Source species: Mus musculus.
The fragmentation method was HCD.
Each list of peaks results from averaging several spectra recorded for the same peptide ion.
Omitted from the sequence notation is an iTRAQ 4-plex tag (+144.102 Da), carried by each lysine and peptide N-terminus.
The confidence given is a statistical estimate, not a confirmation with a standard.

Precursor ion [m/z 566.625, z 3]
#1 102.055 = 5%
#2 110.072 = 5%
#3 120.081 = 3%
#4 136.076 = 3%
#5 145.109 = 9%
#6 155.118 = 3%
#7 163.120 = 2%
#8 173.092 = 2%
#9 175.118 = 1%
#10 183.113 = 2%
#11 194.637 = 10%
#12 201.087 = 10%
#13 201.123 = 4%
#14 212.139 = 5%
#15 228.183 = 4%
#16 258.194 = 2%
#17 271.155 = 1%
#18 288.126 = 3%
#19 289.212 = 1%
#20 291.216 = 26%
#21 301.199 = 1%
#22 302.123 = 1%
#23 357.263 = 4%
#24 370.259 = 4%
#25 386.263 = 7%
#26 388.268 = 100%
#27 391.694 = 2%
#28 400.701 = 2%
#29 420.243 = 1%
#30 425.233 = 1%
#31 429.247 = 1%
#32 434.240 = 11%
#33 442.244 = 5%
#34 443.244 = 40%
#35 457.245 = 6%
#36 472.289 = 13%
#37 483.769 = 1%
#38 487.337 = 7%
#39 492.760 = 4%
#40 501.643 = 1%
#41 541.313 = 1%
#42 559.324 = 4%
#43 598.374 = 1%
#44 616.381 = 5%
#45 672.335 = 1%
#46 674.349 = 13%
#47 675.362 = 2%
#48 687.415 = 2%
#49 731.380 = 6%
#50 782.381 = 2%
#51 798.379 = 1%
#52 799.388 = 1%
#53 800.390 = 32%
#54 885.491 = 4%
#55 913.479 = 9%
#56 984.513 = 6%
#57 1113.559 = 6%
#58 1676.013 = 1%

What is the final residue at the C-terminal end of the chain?
K (lysine).

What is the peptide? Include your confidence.
LVDSDGS(ph)LAEVPK
Match probability: 99%

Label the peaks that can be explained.
102.06 -> imm(E), 145.11 -> whole tag, 173.09 -> internal-AE-CO, 194.64 -> y2 2+, 201.09 -> internal-AE, 258.19 -> b1, 291.22 -> y1, 357.26 -> b2, 370.26 -> y2-H2O, 388.27 -> y2, 472.29 -> b3, 487.34 -> y3, 541.31 -> b4-H2O, 559.32 -> b4, 598.37 -> y4-H2O, 616.38 -> y4, 674.35 -> b5, 675.36 -> b5 13C, 687.42 -> y5, 800.39 -> b7-H3PO4, 913.48 -> b8-H3PO4, 984.51 -> b9-H3PO4, 1113.56 -> b10-H3PO4

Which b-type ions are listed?
b1, b2, b3, b4 and b5.